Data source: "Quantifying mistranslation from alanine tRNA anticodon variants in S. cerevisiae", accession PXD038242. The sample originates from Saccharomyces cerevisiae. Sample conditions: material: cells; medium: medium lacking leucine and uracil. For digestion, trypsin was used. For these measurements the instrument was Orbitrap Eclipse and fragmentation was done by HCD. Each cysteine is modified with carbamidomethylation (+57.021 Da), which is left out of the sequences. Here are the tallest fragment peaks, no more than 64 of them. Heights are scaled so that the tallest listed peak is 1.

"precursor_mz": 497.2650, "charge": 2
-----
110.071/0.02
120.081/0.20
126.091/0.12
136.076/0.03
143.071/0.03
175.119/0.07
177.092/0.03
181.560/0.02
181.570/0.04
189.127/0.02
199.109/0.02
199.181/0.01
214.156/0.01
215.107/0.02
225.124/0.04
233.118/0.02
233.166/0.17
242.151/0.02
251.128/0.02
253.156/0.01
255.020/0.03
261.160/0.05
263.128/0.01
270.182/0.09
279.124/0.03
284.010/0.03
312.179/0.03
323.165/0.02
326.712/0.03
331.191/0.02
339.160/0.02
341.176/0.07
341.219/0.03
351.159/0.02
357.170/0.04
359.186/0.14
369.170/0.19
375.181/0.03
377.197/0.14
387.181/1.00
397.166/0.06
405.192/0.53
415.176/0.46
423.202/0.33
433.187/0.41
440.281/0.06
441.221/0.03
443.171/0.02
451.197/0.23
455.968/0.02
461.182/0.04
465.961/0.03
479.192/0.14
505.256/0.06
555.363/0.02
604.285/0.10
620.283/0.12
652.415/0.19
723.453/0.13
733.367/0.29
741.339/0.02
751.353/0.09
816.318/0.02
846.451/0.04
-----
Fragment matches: 175.119 -> y1, 505.256 -> y3, 620.283 -> y4, 733.367 -> y5, 846.451 -> y6, 261.160 -> b2, 233.166 -> a2, 120.081 -> F immonium, 126.091 -> K(ac)-NH3 immonium
Assignment: FLLDK[+42.0106]CR - very high
Formula: C44H72N12O12S
Error: +4.1 ppm
Explained intensity: 18%
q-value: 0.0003
Protein: Probable mannosyltransferase KTR7 (KTR7, P40504)
Order not fixed by the main ion series: K5-C6